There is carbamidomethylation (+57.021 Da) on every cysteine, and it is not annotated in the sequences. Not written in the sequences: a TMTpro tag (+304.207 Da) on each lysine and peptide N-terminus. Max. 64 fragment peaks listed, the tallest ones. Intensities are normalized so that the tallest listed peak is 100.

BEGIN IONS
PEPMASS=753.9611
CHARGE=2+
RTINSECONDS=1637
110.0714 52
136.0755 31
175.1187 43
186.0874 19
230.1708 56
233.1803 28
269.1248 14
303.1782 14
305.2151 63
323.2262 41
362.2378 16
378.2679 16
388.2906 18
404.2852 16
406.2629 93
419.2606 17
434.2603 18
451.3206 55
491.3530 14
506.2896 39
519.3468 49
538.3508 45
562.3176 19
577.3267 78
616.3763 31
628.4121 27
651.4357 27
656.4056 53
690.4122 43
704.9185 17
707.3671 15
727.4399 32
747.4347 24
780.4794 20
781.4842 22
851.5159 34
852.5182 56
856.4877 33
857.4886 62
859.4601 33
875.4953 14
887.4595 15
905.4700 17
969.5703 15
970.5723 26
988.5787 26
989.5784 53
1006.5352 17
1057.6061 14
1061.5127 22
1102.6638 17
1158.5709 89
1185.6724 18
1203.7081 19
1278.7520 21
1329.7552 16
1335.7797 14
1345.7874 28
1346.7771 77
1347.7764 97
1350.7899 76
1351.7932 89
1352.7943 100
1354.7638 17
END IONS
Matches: {"TIHAELSK": 0.99}
Modifications: only the fixed ones | Molecular formula: C55[13C]14H117N13[15N]4O19 | Share of listed intensity explained: 30% | Backbone bonds with an ion: 7 of 7 | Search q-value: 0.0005 | Protein: Peptidyl-prolyl cis-trans isomerase FKBP8 (FKBP8, Q14318) | Location: 341-348 | Taxon: Homo sapiens | Measured neutral mass: 1505.908 Da
Ions assigned:
ion	m/z
y1	451.3206
y2	538.3508
y3	651.4357
y4	780.4794
y5	851.5159
y6	988.5787
b1	406.2629
b2	519.3468
b3	656.4056
b4	727.4399
b5	856.4877
b6	969.5703
y6-18	970.5723
a1	378.2679
a2	491.3530
a3	628.4121
Imm-H	110.0714
whole tag	305.2151

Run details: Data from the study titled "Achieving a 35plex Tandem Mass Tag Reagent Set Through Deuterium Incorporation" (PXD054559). The sample material stems from Homo sapiens. Sample conditions: material: cells. Protease: trypsin. Spectra were acquired by HCD fragmentation.